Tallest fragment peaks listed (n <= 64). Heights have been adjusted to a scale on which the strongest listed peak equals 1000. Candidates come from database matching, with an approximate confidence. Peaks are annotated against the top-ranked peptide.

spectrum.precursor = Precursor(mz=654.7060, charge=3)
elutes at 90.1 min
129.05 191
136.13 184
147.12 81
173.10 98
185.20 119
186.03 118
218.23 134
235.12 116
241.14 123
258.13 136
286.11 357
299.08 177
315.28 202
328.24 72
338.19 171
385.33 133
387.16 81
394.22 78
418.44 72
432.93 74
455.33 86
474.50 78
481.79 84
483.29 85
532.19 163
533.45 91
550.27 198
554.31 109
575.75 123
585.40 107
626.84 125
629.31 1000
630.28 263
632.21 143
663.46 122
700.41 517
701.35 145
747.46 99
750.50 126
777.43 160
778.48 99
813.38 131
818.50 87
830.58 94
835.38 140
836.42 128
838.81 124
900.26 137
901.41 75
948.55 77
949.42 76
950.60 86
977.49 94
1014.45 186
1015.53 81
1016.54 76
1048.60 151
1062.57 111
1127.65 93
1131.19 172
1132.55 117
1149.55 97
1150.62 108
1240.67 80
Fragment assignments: y1 147.12; y2 218.23; y5 532.19; y6 629.31; y6++ 315.28; y7 700.41; y8 813.38; y10 1014.45; y11 1127.65; y12 1240.67; y16++ 838.81; b2 173.10; b3 286.11; b4 385.33; b6 585.40; b8 835.38; b9 948.55; b9++ 474.50; b10 1062.57; b11 1149.55; b11++ 575.75; b12++ 632.21; y1-H2O 129.05; a3 258.13; y9 or b18-NH3++ 900.26; y6 iso1 630.28; y7 iso1 701.35; y10 iso1 1015.53
Plausible peptides:
#1 DGIVLSHLINSLAPNSIAK (0.99)
Molecular formula: C87H148N24O27; Theoretical neutral mass: 1961.0946 Da; Precursor error: +0.8 ppm; Explained intensity: 56%; Bond coverage: 14 of 18; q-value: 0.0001; Organism: Xenopus laevis; Observed mass: 1961.096 Da; Residues the ladder does not order: D1-G2, L5-S6, N15-I17

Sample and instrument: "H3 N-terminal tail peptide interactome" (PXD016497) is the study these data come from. Sample organism: Xenopus laevis. The sample: material: egg extract; extract: biotinylated H3.3 N-terminal tail peptide pull-down, streptavidin beads. For digestion, trypsin was used. The mass spectrometer used was Orbitrap Fusion, with HCD as the fragmentation method. The fragment scans are low resolution (about ±0.5 m/z).